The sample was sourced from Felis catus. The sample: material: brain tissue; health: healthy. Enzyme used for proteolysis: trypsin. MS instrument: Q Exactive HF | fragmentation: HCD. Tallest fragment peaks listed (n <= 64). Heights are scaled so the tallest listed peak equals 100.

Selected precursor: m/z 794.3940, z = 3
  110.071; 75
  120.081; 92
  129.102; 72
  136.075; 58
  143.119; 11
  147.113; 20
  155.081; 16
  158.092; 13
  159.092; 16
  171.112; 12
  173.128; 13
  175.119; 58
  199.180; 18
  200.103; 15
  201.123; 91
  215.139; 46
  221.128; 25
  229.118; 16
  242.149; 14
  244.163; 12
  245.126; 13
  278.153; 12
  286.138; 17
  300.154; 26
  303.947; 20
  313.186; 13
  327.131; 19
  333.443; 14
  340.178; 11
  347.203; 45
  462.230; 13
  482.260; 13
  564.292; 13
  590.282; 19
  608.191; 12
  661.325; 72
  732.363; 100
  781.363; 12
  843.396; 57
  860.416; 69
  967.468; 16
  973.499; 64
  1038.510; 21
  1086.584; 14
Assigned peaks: [(136.075, "immonium Y"), (143.119, "GL-CO internal"), (158.092, "y1-NH3"), (171.112, "GL internal"), (173.128, "LS-CO internal"), (175.119, "y1"), (200.103, "QA internal"), (201.123, "LS internal"), (215.139, "a2"), (242.149, "LQ internal"), (300.154, "b3"), (313.186, "LQA internal"), (347.203, "y3"), (462.230, "y4"), (482.260, "b5-H2O"), (590.282, "y5"), (661.325, "y6"), (732.363, "y7"), (843.396, "y8-NH3"), (860.416, "y8"), (973.499, "y9"), (1086.584, "y10")]
Leading candidate: LEGLSESTDYTVLLQAAQDTAR
Match probability: 90%
Close rivals: none in contention
PTMs: none
Formula: C101H165N27O39
Precursor mass error: -6.6 ppm
Share of listed intensity explained: 61%
Backbone bonds with an ion: 10 of 21
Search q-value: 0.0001
Protein match: Tenascin R (TNR, A0ABI7WG18)
Position in protein: 1096-1117
Precursor neutral mass: 2380.160 Da
Residues whose order the peaks leave open: L1-G3, L4-V12, T20-A21